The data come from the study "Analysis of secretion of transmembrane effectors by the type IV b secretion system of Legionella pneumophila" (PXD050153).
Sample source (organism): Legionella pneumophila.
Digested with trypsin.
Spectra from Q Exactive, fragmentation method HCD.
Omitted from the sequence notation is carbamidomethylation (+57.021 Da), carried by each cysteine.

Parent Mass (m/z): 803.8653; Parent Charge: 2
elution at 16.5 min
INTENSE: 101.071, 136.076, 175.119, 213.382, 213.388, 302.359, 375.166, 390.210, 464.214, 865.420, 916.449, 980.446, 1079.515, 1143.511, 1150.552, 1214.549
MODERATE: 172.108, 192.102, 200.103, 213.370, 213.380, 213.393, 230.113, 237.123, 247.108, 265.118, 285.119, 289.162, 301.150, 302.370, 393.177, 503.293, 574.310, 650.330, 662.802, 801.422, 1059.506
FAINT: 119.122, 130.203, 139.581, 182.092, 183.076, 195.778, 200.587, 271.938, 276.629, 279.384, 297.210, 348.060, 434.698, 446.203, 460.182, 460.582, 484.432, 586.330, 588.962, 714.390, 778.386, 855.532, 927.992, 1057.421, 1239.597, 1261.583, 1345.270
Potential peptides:
1) YTQAYDSQM[Oxidation]ITNR | very strong, 99%
Modified residues: oxidation on M9
Precursor mass error: +4.2 ppm
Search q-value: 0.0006
Measured neutral mass: 1605.716 Da
Residues whose order the peaks leave open: Y1-T2
Identified fragments:
101.071	Q immonium
136.076	Y immonium
172.108	int(QA-CO)
175.119	y_1
200.103	int(QA)
230.113	int(TQ)
237.123	a_2
247.108	b_2-H2O
265.118	b_2
289.162	y_2
301.150	int(TQA)
375.166	b_3-H2O
390.210	y_3
393.177	b_3
446.203	b_4-H2O
464.214	b_4
503.293	y_4
586.330	y_5-CH4SO
650.330	y_5
662.802	y_11-H2O++
714.390	y_6-CH4SO
778.386	y_6
801.422	y_7-CH4SO
865.420	y_7
916.449	y_8-CH4SO
980.446	y_8
1079.515	y_9-CH4SO
1143.511	y_9
1150.552	y_10-CH4SO
1214.549	y_10